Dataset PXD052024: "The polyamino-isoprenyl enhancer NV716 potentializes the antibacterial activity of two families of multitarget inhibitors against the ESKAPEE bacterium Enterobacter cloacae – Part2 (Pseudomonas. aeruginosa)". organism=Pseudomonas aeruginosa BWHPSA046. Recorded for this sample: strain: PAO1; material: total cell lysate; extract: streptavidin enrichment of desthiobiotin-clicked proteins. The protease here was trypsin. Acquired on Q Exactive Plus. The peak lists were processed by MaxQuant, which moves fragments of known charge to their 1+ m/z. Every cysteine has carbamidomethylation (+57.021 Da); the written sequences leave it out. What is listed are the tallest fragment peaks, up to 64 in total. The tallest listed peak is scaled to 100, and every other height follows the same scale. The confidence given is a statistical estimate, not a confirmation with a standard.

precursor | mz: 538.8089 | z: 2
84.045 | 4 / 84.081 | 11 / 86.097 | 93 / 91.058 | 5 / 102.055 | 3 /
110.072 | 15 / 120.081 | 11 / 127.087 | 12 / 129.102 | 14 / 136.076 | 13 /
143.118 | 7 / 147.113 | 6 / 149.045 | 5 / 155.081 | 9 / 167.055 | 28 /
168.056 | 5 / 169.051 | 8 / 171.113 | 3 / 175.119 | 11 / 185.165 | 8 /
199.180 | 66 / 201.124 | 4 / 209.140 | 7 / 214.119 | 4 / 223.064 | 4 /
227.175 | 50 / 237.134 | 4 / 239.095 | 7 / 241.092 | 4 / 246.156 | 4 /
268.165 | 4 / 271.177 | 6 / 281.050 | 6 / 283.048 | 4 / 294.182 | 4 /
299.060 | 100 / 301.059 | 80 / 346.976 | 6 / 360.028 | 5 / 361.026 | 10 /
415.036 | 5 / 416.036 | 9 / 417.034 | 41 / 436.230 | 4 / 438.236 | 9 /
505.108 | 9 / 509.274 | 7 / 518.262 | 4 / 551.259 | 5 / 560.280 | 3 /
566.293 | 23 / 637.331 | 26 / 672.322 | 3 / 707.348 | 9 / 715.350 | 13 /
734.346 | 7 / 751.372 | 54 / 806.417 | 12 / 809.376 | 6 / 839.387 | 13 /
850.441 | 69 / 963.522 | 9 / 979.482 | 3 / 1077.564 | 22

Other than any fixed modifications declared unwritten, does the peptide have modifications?
No, none.

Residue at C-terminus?
K, lysine.

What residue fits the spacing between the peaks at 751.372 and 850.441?
Subtraction gives 99.069, which matches the residue mass of valine (V) (99.068).

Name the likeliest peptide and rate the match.
1) LLVNAGAGSFK (prob. 99%)

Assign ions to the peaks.
147.113 y1, 294.182 y2, 438.236 y4, 509.274 y5, 566.293 y6, 637.331 y7, 751.372 y8, 850.441 y9, 963.522 y10, 227.175 b2, 129.102 y1-H2O, 734.346 y8-NH3, 199.180 a2, 214.119 int VN, 84.081 Imm-K-NH3, 86.097 Imm-L/I, 120.081 Imm-F

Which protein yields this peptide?
Histidine--tRNA ligase (hisS, Q9HXJ5), residues 362 to 372.

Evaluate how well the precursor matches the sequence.
The expected m/z is 538.8086, making the error +0.6 ppm.